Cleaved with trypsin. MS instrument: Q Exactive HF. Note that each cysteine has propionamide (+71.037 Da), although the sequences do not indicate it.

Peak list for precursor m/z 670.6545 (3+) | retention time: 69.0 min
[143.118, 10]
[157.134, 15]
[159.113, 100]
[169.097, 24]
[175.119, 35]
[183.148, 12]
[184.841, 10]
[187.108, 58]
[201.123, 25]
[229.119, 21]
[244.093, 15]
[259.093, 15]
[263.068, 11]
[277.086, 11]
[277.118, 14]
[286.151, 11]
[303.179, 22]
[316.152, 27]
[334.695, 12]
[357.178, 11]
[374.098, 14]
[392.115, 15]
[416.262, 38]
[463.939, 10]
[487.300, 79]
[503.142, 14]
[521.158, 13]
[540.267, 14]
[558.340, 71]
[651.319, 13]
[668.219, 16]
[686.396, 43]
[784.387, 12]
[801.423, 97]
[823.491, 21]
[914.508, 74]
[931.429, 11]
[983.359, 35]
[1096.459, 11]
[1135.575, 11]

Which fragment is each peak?
175.119: y1 +R, 303.179: y2 +Q, 416.262: y3 +L, 487.300: y4 +A, 558.340: y5 +A, 686.396: y6 +Q, 801.423: y7 +D, 914.508: y8 +L, 187.108: b2 +SV, 316.152: b3 +E, 983.359: b8, 1096.459: b9 +I, 286.151: y2-NH3, 784.387: y7-NH3, 169.097: b2-H2O, 159.113: a2, 201.123: int. VE-CO, 229.119: int. VE, 244.093: int. DQ, 259.093: int. EE, 263.068: int. M[Oxidation]D, 277.086: int. EM[Oxidation], 277.118: int. EF, 357.178: int. LDQ, 392.115: int. EM[Oxidation]D, 521.158: int. EEM[Oxidation]D

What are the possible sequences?
1) SVEFEEM[Oxidation]DILDQAALQR (confident)